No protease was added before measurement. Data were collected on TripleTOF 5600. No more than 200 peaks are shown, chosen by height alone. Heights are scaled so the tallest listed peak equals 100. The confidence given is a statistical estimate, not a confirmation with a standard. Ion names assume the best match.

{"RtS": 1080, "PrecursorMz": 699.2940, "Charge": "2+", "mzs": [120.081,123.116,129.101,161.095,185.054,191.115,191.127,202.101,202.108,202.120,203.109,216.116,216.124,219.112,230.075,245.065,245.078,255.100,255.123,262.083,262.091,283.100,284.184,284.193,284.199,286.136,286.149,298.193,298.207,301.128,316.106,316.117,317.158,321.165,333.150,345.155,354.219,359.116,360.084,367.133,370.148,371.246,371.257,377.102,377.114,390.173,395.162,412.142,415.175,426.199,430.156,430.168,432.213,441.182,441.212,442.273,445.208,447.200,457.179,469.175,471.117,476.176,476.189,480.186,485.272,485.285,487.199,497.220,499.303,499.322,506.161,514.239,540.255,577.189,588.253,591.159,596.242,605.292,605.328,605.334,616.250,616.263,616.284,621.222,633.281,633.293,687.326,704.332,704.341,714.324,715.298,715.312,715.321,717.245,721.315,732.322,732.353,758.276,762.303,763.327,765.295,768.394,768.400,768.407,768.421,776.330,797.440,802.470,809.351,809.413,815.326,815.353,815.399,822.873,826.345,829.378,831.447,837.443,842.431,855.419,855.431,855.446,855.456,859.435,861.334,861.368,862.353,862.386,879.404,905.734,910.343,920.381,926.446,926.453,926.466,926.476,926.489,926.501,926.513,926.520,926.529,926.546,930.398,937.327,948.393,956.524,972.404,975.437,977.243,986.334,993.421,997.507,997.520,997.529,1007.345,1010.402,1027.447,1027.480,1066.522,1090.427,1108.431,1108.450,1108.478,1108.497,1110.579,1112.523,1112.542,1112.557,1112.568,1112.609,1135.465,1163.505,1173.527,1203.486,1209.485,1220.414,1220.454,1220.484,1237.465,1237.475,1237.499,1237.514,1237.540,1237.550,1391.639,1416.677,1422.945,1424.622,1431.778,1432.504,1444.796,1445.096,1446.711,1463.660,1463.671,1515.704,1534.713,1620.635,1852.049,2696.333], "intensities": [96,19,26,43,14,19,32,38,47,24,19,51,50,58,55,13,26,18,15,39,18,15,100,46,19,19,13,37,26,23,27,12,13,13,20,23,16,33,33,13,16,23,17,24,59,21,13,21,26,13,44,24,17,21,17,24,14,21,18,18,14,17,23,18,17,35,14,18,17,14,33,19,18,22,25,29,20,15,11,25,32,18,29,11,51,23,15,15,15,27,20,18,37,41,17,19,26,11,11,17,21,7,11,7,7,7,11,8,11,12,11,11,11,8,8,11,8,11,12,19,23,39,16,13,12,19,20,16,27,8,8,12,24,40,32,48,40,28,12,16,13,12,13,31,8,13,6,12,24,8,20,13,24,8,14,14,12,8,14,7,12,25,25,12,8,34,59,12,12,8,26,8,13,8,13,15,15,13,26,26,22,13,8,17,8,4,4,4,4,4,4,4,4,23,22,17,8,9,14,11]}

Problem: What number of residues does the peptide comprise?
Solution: Length: 13 residues.

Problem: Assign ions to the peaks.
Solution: F immonium 120.081, y(2) 161.095, a(2) 191.115, b(2) 219.112, int. GGW 301.128, b(3) 333.150, int. M[Oxidation]ND 377.114, b(4) 390.173, int. NGGW 415.175, int. NDEA 430.156, b(5)-NH3 430.168, b(5) 447.200, b(6)-NH3 616.250, b(6) 633.281, b(7)-H2O 714.324, b(7)-NH3 715.321, b(7) 732.353, y(7) 765.295, b(8)-H2O 861.368, b(8)-NH3 862.353, b(9) 993.421, b(10)-H2O 1090.427, b(10) 1108.450, b(11)-NH3 1220.454, b(11) 1237.499

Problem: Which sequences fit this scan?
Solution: FANGGWVM[Oxidation]NDEAA
Confidence in the match: near certain, 99%